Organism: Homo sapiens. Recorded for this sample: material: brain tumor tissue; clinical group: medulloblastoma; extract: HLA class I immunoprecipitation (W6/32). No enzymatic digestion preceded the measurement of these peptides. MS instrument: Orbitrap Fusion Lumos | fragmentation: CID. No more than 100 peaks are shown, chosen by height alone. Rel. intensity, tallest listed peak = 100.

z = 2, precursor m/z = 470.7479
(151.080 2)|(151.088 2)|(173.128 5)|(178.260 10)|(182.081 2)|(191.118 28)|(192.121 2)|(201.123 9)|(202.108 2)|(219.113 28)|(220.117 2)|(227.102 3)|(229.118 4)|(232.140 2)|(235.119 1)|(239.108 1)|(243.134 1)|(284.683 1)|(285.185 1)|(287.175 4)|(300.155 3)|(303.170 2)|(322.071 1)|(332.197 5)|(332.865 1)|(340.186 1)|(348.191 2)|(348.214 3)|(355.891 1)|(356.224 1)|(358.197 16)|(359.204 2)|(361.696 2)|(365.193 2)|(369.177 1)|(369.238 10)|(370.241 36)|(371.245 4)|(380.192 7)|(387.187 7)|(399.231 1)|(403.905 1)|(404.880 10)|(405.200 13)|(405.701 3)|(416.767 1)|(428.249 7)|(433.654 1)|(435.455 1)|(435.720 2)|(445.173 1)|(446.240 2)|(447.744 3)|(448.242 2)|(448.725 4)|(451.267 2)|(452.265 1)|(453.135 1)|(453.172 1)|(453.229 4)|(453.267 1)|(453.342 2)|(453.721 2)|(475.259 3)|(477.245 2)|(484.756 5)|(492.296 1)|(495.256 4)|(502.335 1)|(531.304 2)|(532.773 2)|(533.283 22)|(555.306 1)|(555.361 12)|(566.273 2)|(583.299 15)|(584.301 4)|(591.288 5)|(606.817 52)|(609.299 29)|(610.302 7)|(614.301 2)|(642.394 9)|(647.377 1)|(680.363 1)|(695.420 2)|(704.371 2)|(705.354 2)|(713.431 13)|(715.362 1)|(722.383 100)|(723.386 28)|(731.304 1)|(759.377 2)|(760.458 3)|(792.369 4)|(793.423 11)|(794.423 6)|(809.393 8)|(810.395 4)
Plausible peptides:
  FALNHPEL, secure
PTMs: none | Chemical formula: C44H65N11O12 | Calculated monoisotopic mass: 939.4814 Da | Precursor mass error: -0.2 ppm | Intensity explained: 53% | Protein match: Protein NDRG3 (NDRG3, Q9UGV2) | Organism: Homo sapiens | Measured neutral mass: 939.481 Da
Identified fragments: 722.383 y6+ | 609.299 y5+ | 191.118 a2+ | 219.113 b2+ | 723.386 y6+ M+1 | 358.197 y3+ | 583.299 b5+ | 405.200 b7++ | 793.423 y7+ | 809.393 b7+ | 610.302 y5+ M+1 | 794.423 y7+ M+1 | 332.197 b3+ | 591.288 y5-H2O+ | 810.395 b7+ M+1 | 495.256 y4+ | 584.301 b5+ M+1 | 792.369 b7-NH3+ | 405.701 b7++ M+1 | 227.102 PE internal | 704.371 y6-H2O+ | 365.193 LNH internal | 705.354 y6-NH3+ | 192.121 a2+ M+1 | 361.696 y6++ | 220.117 b2+ M+1 | 359.204 y3+ M+1 | 477.245 y4-H2O+ | 566.273 b5-NH3+ | 446.240 b4+ | 340.186 y3-H2O+ | 555.306 a5+ | 235.119 HP internal | 243.134 y2-H2O+